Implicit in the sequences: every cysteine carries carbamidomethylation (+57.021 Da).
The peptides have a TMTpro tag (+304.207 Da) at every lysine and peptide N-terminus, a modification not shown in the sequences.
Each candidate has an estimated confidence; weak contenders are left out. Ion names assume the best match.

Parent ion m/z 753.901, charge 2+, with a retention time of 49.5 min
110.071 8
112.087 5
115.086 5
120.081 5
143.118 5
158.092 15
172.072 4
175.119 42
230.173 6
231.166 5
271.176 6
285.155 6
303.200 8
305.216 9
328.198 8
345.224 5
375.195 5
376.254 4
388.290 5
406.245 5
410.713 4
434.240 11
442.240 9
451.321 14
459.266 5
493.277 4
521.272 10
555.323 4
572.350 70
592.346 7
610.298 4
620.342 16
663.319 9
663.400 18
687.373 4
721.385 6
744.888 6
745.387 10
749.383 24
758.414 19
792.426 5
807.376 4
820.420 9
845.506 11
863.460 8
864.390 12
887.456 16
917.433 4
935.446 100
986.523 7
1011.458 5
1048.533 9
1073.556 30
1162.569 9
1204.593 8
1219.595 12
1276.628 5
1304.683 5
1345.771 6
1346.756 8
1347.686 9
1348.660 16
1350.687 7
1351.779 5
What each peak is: 175.12 (y1), 345.22 (y3), 459.27 (y4), 572.35 (y5), 687.37 (y6), 758.41 (y7), 887.46 (y8), 986.52 (y9), 521.27 (b2), 620.34 (b3), 749.38 (b4), 820.42 (b5), 935.45 (b6), 1048.53 (b7), 1162.57 (b8), 1219.60 (b9), 158.09 (y1-NH3), 271.18 (y2-NH3), 328.20 (y3-NH3), 442.24 (y4-NH3), 555.32 (y5-NH3), 917.43 (b6-H2O), 493.28 (a2), 592.35 (a3), 721.39 (a4), 792.43 (a5), 744.89 (prec-H2O^2), 745.39 (prec-NH3^2), 172.07 (NG internal), 285.16 (ING internal), 112.09 (immonium R-NH3), 305.22 (cleaved tag)
Peptide call: M[Oxidation]S[Dehydrated]VEADINGLR
Chance of being right: 90%
PTMs: oxidation on M1 and dehydration on S2
Molecular formula: C57[13C]7H108N16[15N]2O21S
Monoisotopic mass: 1505.7833 Da
Explained intensity: 64%
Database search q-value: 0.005
Precursor neutral mass: 1505.787 Da

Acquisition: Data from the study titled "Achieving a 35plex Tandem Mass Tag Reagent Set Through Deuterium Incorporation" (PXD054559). This sample is of Homo sapiens origin. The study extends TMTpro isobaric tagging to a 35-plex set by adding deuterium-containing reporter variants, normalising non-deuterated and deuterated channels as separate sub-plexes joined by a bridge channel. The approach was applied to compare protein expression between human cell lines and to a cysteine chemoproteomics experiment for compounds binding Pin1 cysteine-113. Experimental condition: material: cells. Peptides were produced with trypsin as the protease. Acquired with HCD fragmentation.